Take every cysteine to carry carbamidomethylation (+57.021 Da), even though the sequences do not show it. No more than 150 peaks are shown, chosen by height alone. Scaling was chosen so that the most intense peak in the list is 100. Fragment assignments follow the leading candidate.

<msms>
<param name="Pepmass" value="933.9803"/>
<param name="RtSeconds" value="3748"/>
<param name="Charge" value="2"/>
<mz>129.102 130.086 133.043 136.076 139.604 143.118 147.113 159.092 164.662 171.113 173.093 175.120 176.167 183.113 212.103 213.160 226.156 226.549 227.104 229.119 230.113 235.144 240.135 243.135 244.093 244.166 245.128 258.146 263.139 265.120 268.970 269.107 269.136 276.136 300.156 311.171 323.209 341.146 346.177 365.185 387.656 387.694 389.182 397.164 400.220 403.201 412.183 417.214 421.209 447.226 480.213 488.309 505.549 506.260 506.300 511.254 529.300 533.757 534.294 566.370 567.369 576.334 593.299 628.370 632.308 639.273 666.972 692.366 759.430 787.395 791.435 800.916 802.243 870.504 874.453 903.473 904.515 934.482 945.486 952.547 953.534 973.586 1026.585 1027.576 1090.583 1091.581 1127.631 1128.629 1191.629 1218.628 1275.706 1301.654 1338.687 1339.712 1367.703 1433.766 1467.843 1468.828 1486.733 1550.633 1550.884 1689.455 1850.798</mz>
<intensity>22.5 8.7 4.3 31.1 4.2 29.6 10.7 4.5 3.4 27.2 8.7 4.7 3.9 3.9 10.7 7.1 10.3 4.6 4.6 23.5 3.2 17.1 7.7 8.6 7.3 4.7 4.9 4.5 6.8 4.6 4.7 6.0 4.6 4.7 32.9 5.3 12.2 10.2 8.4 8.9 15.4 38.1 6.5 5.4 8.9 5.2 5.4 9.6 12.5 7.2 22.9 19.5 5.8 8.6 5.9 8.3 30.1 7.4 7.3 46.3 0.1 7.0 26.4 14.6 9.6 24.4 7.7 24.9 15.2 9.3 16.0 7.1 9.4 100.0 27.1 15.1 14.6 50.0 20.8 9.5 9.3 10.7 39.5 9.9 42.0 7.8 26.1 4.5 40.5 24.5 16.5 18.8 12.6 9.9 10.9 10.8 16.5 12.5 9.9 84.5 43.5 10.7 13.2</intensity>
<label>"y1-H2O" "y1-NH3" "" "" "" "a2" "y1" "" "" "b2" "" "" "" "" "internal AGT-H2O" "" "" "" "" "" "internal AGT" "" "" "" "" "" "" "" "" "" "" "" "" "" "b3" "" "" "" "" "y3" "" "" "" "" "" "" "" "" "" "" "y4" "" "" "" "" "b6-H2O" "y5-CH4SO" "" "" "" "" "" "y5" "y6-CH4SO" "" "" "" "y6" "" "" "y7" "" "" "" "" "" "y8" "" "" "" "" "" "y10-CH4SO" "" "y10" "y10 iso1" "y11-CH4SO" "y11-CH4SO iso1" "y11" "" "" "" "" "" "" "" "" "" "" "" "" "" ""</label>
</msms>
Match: AVEAGTFTGEIVVLDM(+15.99)AK
ID confidence: 99%
PTMs: oxidation on M16 | Matched intensity: 30% | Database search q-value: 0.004 | Measured neutral mass: 1865.946 Da

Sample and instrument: Sample conditions: organism: Treponema phagedenis; material: cell pellet. The protease used was trypsin. The mass spectrometer was Q Exactive.